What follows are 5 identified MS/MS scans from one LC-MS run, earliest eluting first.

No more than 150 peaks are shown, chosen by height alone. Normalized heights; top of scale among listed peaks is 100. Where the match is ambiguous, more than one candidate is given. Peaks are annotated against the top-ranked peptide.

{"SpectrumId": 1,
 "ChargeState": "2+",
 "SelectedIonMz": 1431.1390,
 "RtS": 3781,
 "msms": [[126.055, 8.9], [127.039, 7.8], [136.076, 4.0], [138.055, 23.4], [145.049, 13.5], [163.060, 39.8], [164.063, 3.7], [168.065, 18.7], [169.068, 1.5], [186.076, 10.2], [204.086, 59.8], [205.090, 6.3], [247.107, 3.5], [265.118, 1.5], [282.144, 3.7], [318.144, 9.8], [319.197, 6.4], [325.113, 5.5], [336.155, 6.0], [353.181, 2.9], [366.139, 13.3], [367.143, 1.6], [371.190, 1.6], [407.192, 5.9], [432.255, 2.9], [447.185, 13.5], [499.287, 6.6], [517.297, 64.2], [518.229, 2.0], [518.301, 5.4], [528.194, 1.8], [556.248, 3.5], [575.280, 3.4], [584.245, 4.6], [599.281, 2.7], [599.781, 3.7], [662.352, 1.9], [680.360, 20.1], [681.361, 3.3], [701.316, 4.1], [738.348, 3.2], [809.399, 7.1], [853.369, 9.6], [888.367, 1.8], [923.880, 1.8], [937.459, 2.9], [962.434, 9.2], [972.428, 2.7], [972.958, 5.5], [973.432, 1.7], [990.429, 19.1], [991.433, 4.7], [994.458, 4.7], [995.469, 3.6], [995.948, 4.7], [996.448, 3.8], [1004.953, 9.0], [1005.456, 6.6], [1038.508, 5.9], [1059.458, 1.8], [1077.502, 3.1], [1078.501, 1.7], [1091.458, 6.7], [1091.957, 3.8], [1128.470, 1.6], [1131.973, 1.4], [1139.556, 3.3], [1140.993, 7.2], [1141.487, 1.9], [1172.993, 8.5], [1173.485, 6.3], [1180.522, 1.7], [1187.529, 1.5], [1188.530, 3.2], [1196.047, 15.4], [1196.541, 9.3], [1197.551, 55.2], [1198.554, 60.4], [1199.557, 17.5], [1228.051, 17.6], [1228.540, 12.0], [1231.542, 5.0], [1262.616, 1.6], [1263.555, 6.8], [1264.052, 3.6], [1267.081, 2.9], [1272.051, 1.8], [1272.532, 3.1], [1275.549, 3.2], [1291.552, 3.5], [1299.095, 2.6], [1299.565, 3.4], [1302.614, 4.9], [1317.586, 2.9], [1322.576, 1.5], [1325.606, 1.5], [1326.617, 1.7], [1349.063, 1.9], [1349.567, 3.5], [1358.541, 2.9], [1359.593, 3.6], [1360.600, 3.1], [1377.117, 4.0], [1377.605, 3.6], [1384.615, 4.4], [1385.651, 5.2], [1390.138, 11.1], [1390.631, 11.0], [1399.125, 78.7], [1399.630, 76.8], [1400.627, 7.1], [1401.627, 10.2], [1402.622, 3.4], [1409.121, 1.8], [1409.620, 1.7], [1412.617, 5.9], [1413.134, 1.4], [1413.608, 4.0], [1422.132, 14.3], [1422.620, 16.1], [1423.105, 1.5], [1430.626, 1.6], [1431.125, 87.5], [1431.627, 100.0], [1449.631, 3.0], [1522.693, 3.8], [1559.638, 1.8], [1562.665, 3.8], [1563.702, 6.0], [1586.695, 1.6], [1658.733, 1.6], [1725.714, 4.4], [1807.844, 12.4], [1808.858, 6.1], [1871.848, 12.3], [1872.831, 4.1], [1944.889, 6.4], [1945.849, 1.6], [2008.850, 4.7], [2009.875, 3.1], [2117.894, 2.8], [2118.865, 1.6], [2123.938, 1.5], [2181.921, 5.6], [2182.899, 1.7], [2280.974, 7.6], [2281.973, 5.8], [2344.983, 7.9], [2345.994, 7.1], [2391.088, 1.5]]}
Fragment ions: 319.197 is y3 | 517.297 is y5 | 680.360 is y6 | 809.399 is y7 | 937.459 is y8 | 1038.508 is y9 | 1139.556 is y10 | 1302.614 is y11 | 1586.695 is y13 | 1871.848 is y16 | 1004.953 is y17++ | 2123.938 is y18 | 1228.051 is y21++ | 1263.555 is y22++ | 1299.095 is y23++ | 265.118 is b2 | 336.155 is b3 | 407.192 is b4 | 575.280 is b6 | 738.348 is b7 | 853.369 is b8 | 990.429 is b9 | 1188.530 is b11 | 1275.549 is b12 | 1412.617 is b13 | 1559.638 is b14 | 2181.921 is b19 | 1091.458 is b19++ | 2344.983 is b20 | 1172.993 is b20++ | 1272.051 is b22++ | 1322.576 is b23++ | 499.287 is y5-H2O | 662.352 is y6-H2O | 1385.651 is y12-CH4SO | 1807.844 is y16-CH4SO | 972.958 is y17-CH4SO++ | 995.948 is y17-H2O++ | 2391.088 is y21-CH4SO | 1196.047 is y21-CH4SO++ | 1267.081 is y23-CH4SO++ | 247.107 is b2-H2O | 318.144 is b3-H2O | 972.428 is b9-H2O | 2280.974 is b20-CH4SO | 1349.063 is b24-H2O++ | 1349.567 is b24-NH3++ | 962.434 is a9 | 1422.132 is prec-H2O++ | 371.190 is int PTTA | 447.185 is int PAYD | 584.245 is int PAYDH | 136.076 is immonium Y | 518.301 is y5 13C | 681.361 is y6 13C | 973.432 is b9-H2O 13C | 991.433 is b9 13C | 996.448 is y17-H2O++ 13C | 1005.456 is y17++ 13C | 1091.957 is b19++ 13C | 1173.485 is b20++ 13C | 1196.541 is y21-CH4SO++ 13C | 1264.052 is y22++ 13C | 1808.858 is y16-CH4SO 13C | 2281.973 is b20-CH4SO 13C | 2345.994 is b20 13C
Top hit: YTAAPAYDHPTSHM(+15.99)YTTQEYPTTAK (very high)
PTMs: oxidation on M14
Formula: C127H181N31O43S
Calculated monoisotopic mass: 2860.2650 Da
Order not shown by the fragments: Y1-T2, P5-A6, P10-T11, P21-T22, A24-K25

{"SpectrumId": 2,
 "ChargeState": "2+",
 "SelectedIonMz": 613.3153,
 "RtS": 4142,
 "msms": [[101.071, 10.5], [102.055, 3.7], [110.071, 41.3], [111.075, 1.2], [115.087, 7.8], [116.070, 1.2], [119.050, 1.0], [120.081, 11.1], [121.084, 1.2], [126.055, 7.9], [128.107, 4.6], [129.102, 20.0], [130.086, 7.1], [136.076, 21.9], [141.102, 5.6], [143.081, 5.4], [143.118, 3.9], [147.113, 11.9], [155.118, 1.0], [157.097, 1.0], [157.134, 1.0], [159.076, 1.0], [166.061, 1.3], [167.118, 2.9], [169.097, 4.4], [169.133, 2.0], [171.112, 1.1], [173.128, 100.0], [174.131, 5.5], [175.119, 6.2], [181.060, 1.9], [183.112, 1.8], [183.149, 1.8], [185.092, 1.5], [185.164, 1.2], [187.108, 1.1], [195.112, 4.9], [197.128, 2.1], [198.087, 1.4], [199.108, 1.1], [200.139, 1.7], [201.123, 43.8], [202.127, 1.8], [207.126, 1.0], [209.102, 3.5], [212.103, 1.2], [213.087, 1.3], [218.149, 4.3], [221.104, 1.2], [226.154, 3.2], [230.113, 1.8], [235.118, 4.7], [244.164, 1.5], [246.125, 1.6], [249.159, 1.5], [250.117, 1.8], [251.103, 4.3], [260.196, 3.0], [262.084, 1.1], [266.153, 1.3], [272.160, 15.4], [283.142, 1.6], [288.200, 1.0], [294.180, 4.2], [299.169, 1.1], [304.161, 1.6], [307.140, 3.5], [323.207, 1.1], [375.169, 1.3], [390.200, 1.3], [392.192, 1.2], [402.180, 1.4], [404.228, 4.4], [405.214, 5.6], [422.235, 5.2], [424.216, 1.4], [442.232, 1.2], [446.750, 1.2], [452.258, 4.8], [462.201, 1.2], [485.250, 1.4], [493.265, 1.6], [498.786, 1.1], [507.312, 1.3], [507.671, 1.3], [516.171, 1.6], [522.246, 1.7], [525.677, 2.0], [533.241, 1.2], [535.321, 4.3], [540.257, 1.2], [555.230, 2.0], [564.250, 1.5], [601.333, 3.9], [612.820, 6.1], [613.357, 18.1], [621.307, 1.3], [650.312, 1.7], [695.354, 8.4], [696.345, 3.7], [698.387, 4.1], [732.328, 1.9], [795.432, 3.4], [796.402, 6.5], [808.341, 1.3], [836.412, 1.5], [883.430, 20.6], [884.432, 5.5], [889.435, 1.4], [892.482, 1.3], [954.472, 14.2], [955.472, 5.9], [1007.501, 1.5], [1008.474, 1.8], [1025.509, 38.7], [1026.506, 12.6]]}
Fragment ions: 147.113 is y1 | 294.180 is y2 | 422.235 is y3 | 535.321 is y4 | 695.354 is y5 | 796.402 is y6 | 883.430 is y7 | 954.472 is y8 | 1025.509 is y9 | 201.123 is b2 | 272.160 is b3 | 129.102 is y1-H2O | 130.086 is y1-NH3 | 404.228 is y3-H2O | 405.214 is y3-NH3 | 1007.501 is y9-H2O | 1008.474 is y9-NH3 | 183.112 is b2-H2O | 173.128 is a2 | 244.164 is a3 | 115.087 is int AA-CO | 143.081 is int AA | 143.118 is int VA-CO | 159.076 is int AS | 171.112 is int VA | 212.103 is int AAS-H2O | 230.113 is int AAS | 262.084 is int TC(+57.02) | 375.169 is int TC(+57.02)L | 402.180 is int C(+57.02)LQ | 462.201 is int STC(+57.02)L | 101.071 is immonium Q | 120.081 is immonium F | 121.084 is immonium F 13C | 174.131 is a2 13C | 202.127 is b2 13C | 884.432 is y7 13C | 955.472 is y8 13C | 1026.506 is y9 13C
Top hit: TVAASTC(+57.02)LQFK (very high)
PTMs: carbamidomethylation on C7
Formula: C53H88N14O17S
Calculated monoisotopic mass: 1224.6173 Da
Order not shown by the fragments: T1-V2

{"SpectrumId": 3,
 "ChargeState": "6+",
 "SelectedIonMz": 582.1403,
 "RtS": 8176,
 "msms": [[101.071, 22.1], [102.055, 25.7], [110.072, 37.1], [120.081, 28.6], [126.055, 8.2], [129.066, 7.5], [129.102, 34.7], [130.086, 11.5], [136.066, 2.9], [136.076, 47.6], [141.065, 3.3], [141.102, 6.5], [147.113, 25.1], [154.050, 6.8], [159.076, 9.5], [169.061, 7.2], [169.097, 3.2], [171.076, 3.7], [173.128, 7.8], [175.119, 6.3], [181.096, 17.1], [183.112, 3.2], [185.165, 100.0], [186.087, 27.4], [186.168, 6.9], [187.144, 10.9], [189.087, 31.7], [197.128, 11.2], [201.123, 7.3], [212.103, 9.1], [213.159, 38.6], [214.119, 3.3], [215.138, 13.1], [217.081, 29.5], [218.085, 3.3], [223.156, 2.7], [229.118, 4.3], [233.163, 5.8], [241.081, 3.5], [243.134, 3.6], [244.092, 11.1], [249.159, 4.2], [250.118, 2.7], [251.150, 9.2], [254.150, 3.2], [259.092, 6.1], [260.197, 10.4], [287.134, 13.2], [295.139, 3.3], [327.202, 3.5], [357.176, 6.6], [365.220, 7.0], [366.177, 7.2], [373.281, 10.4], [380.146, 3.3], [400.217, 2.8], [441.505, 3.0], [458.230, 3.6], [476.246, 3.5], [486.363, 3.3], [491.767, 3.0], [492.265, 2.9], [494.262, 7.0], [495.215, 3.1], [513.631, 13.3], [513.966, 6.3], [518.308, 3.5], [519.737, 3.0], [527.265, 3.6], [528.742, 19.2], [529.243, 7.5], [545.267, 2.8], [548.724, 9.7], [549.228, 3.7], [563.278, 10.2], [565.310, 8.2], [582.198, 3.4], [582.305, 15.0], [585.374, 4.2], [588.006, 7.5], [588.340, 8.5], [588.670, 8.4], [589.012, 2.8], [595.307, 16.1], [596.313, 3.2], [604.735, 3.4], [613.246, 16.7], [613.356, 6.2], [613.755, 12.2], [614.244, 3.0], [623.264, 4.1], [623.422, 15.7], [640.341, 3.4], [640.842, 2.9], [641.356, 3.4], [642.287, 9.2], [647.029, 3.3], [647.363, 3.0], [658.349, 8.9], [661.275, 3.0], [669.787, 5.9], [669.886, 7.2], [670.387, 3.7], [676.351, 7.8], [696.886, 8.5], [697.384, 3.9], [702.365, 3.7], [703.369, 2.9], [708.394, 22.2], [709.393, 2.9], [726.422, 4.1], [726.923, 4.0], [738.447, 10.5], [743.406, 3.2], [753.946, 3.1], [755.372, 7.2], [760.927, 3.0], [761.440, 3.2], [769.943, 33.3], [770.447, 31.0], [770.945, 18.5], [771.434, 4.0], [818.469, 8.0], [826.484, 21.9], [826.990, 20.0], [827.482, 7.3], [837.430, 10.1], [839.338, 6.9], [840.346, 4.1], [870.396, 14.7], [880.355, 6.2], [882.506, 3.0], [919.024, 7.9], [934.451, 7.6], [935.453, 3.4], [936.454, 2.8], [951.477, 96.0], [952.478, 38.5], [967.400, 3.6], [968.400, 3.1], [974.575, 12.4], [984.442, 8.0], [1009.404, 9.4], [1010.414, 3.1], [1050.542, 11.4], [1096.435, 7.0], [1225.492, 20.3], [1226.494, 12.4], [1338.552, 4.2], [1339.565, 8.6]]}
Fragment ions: 147.113 is y1 | 260.197 is y2 | 373.281 is y3 | 187.144 is y3++ | 486.363 is y4 | 623.422 is y5 | 738.447 is y6 | 974.575 is y8 | 669.886 is y11++ | 726.422 is y12++ | 769.943 is y13++ | 513.631 is y13+++ | 826.484 is y14++ | 919.024 is y16++ | 217.081 is b2 | 380.146 is b3 | 623.264 is b5 | 839.338 is b7 | 967.400 is b8 | 1096.435 is b9 | 548.724 is b9++ | 1225.492 is b10 | 613.246 is b10++ | 669.787 is b11++ | 129.102 is y1-H2O | 130.086 is y1-NH3 | 604.735 is b10-NH3++ | 661.275 is b11-NH3++ | 189.087 is a2 | 287.134 is int TGQ | 366.177 is int DHL | 400.217 is int LTGQ | 101.071 is immonium Q | 102.055 is immonium E | 110.072 is immonium H | 136.076 is immonium Y | 218.085 is b2 13C | 513.966 is y13+++ 13C | 549.228 is b9++ 13C | 670.387 is y11++ 13C | 726.923 is y12++ 13C | 770.447 is y13++ 13C | 770.945 is y13++ 13C2 | 826.990 is y14++ 13C | 840.346 is b7 13C | 968.400 is b8 13C | 1226.494 is b10 13C
Top hit: SEYKDTDQEELVLTGQISLNHLHVDHLLLK (very high)
PTMs: none
Formula: C154H247N41O51
Calculated monoisotopic mass: 3486.7995 Da
Order not shown by the fragments: S1-E2, K4-D5, T6-D7, V12-T14, G15-Q16, N20-L22, H23-V24

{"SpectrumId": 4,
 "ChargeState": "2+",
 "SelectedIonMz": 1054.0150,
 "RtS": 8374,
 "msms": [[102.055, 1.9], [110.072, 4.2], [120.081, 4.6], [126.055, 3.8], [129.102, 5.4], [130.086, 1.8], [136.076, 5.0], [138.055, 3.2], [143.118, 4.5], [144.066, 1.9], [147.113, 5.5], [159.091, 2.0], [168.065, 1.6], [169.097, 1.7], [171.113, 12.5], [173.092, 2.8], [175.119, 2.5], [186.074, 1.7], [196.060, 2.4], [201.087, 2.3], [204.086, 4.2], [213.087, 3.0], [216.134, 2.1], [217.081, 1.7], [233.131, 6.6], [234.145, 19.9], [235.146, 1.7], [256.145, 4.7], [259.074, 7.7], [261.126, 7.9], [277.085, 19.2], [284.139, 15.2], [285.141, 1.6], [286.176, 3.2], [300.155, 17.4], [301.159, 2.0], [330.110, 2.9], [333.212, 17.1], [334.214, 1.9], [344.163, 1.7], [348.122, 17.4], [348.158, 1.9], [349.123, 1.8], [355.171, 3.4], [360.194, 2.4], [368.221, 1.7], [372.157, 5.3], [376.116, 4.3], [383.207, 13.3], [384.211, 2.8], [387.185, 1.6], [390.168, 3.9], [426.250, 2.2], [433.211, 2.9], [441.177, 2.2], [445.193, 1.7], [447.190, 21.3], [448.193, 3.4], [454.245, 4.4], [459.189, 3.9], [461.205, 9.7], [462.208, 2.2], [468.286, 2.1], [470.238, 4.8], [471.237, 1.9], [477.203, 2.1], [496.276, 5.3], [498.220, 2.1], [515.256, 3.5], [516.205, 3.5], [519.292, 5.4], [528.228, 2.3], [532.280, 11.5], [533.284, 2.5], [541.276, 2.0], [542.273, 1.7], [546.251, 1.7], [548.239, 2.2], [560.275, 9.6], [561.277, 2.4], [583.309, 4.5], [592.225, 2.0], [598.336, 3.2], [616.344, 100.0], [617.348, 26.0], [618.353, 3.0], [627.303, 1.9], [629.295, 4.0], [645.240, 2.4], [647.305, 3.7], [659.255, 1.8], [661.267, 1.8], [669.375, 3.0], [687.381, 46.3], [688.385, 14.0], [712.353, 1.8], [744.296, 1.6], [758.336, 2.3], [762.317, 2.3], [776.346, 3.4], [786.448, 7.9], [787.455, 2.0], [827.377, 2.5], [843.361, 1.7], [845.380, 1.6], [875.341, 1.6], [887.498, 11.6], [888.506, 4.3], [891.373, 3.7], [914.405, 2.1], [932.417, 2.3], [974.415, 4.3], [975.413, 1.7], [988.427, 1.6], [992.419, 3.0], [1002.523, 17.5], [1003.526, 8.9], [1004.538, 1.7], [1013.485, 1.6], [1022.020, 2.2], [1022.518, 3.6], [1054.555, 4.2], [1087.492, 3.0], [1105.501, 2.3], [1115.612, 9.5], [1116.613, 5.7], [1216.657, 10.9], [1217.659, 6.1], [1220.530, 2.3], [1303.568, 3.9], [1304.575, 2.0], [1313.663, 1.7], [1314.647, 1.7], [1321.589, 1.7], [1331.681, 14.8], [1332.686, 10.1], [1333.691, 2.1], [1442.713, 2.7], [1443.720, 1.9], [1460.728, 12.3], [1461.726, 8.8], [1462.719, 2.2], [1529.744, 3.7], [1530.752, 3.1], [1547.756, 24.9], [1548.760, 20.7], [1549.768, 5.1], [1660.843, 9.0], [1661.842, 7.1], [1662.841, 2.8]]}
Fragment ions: 147.113 is y1 | 234.145 is y2 | 333.212 is y3 | 519.292 is y4 | 616.344 is y5 | 687.381 is y6 | 786.448 is y7 | 887.498 is y8 | 1002.523 is y9 | 1115.612 is y10 | 1216.657 is y11 | 1331.681 is y12 | 1460.728 is y13 | 1547.756 is y14 | 1660.843 is y15 | 171.113 is b2 | 300.155 is b3 | 447.190 is b4 | 560.275 is b5 | 647.305 is b6 | 776.346 is b7 | 891.373 is b8 | 992.419 is b9 | 1105.501 is b10 | 1220.530 is b11 | 1321.589 is b12 | 129.102 is y1-H2O | 130.086 is y1-NH3 | 216.134 is y2-H2O | 598.336 is y5-H2O | 669.375 is y6-H2O | 1313.663 is y12-H2O | 1314.647 is y12-NH3 | 1442.713 is y13-H2O | 1529.744 is y14-H2O | 496.276 is b5-CH4SO | 583.309 is b6-CH4SO | 629.295 is b6-H2O | 712.353 is b7-CH4SO | 758.336 is b7-H2O | 827.377 is b8-CH4SO | 974.415 is b9-H2O | 1087.492 is b10-H2O | 1303.568 is b12-H2O | 143.118 is a2 | 532.280 is a5 | 1022.020 is prec-CH4SO++ | 169.097 is int AP | 173.092 is int AE-CO | 201.087 is int AE | 217.081 is int SE | 233.131 is int M(+15.99)L-CO | 256.145 is int PW-CO | 259.074 is int EM(+15.99)-H2O | 261.126 is int M(+15.99)L | 277.085 is int EM(+15.99) | 284.139 is int PW | 330.110 is int AEM(+15.99)-H2O | 348.122 is int AEM(+15.99) | 348.158 is int M(+15.99)LS | 372.157 is int EM(+15.99)L-H2O | 383.207 is int PWV | 387.185 is int DTVA | 390.168 is int EM(+15.99)L | 445.193 is int LSED | 454.245 is int VAPW | 461.205 is int AEM(+15.99)L | 470.238 is int PWVS | 477.203 is int EM(+15.99)LS | 102.055 is immonium E | 159.091 is immonium W | 235.146 is y2 13C | 285.141 is int PW 13C | 301.159 is b3 13C | 334.214 is y3 13C | 349.123 is int AEM(+15.99) 13C | 384.211 is int PWV 13C | 448.193 is b4 13C | 462.208 is int AEM(+15.99)L 13C | 533.284 is a5 13C | 561.277 is b5 13C | 617.348 is y5 13C | 618.353 is y5 13C2 | 688.385 is y6 13C | 787.455 is y7 13C | 888.506 is y8 13C | 975.413 is b9-H2O 13C | 1003.526 is y9 13C | 1004.538 is y9 13C2 | 1022.518 is prec-CH4SO++ 13C | 1116.613 is y10 13C | 1217.659 is y11 13C | 1304.575 is b12-H2O 13C | 1332.686 is y12 13C | 1333.691 is y12 13C2 | 1443.720 is y13-H2O 13C | 1461.726 is y13 13C | 1462.719 is y13 13C2 | 1530.752 is y14-H2O 13C | 1548.760 is y14 13C | 1549.768 is y14 13C2 | 1661.842 is y15 13C | 1662.841 is y15 13C2
Top hit: VAEM(+15.99)LSEDTLDTVAPWVSK (very high)
PTMs: oxidation on M4
Formula: C92H147N21O33S
Calculated monoisotopic mass: 2106.0191 Da
Order not shown by the fragments: V1-A2

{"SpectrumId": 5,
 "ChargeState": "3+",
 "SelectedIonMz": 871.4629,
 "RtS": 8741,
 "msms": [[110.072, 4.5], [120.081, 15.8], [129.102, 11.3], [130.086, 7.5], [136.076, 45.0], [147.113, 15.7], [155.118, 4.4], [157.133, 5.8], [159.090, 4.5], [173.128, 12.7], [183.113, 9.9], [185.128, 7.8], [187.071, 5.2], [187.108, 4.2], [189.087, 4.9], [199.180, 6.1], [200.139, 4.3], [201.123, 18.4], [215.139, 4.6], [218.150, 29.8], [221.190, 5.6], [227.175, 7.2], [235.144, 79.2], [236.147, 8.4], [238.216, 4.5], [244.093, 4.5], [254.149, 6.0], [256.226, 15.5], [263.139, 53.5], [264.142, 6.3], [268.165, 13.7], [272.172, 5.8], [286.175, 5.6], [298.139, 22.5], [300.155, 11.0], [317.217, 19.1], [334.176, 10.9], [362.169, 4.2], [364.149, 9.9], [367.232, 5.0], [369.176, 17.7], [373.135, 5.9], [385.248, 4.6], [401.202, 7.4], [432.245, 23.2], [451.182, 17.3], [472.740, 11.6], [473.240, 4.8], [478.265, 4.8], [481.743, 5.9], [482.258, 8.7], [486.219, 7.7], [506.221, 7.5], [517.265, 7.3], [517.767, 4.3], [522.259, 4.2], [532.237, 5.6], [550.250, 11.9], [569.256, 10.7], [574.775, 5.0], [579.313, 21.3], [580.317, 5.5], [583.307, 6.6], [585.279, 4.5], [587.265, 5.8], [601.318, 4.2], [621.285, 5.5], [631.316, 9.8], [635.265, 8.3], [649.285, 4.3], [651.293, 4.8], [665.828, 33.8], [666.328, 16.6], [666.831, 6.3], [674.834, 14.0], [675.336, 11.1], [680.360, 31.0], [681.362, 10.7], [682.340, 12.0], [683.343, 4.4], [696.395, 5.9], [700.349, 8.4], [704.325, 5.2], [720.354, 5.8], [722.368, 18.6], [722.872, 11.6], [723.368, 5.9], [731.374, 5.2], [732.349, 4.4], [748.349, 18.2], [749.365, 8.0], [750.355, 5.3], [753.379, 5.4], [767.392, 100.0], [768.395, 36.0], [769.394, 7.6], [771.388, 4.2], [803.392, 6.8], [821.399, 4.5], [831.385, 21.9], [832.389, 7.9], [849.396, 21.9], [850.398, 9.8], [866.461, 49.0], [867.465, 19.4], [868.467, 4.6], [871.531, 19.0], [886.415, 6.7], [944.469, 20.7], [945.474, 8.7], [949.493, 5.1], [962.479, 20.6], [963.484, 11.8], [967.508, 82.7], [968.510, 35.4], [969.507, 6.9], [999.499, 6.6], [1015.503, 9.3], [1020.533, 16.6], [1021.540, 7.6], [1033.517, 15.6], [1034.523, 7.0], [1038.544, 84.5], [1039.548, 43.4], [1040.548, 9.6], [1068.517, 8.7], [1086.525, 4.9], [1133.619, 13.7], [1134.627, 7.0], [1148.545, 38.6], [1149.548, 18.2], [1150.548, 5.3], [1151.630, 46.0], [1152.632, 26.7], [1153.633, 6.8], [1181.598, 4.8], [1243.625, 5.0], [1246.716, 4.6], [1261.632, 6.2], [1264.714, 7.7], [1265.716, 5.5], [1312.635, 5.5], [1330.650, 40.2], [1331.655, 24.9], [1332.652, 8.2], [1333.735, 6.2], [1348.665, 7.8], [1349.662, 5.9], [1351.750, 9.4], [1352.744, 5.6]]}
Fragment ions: 147.113 is y1 | 218.150 is y2 | 317.217 is y3 | 432.245 is y4 | 579.313 is y5 | 680.360 is y6 | 767.392 is y7 | 866.461 is y8 | 967.508 is y9 | 1038.544 is y10 | 1151.630 is y11 | 1264.714 is y12 | 1351.750 is y13 | 263.139 is b2 | 334.176 is b3 | 506.221 is b5 | 635.265 is b6 | 748.349 is b7 | 849.396 is b8 | 962.479 is b9 | 1033.517 is b10 | 1148.545 is b11 | 1261.632 is b12 | 1348.665 is b13 | 129.102 is y1-H2O | 130.086 is y1-NH3 | 200.139 is y2-H2O | 201.123 is y2-NH3 | 949.493 is y9-H2O | 1020.533 is y10-H2O | 1133.619 is y11-H2O | 1333.735 is y13-H2O | 831.385 is b8-H2O | 944.469 is b9-H2O | 1015.503 is b10-H2O | 1243.625 is b12-H2O | 1330.650 is b13-H2O | 235.144 is a2 | 720.354 is a7 | 821.399 is a8 | 157.133 is int IA-CO | 185.128 is int IA | 187.071 is int AD | 187.108 is int VS | 189.087 is int ST | 199.180 is int IL-CO | 215.139 is int LT | 227.175 is int IL | 244.093 is int AGD | 268.165 is int TIA-H2O | 286.175 is int TIA | 300.155 is int IAD | 362.169 is int FDV | 364.149 is int TFD | 373.135 is int AGDE | 401.202 is int TIAD | 451.182 is int STFD | 120.081 is immonium F | 136.076 is immonium Y | 236.147 is a2 13C | 264.142 is b2 13C | 580.317 is y5 13C | 681.362 is y6 13C | 768.395 is y7 13C | 769.394 is y7 13C2 | 832.389 is b8-H2O 13C | 850.398 is b8 13C | 867.465 is y8 13C | 868.467 is y8 13C2 | 945.474 is b9-H2O 13C | 963.484 is b9 13C | 968.510 is y9 13C | 969.507 is y9 13C2 | 1021.540 is y10-H2O 13C | 1034.523 is b10 13C | 1039.548 is y10 13C | 1040.548 is y10 13C2 | 1134.627 is y11-H2O 13C | 1149.548 is b11 13C | 1150.548 is b11 13C2 | 1152.632 is y11 13C | 1153.633 is y11 13C2 | 1265.716 is y12 13C | 1331.655 is b13-H2O 13C | 1332.652 is b13-H2O 13C2 | 1349.662 is b13 13C | 1352.744 is y13 13C
Top hit: YVAGDELTIADLSILATVSTFDVAK (very high)
PTMs: none
Formula: C118H190N26O40
Calculated monoisotopic mass: 2611.3633 Da
Order not shown by the fragments: Y1-V2, G4-D5

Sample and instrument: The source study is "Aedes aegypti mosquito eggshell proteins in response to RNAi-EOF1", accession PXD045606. Taxonomy: Aedes aegypti aegypti. Protein cleavage by trypsin. Recorded on Q Exactive Plus.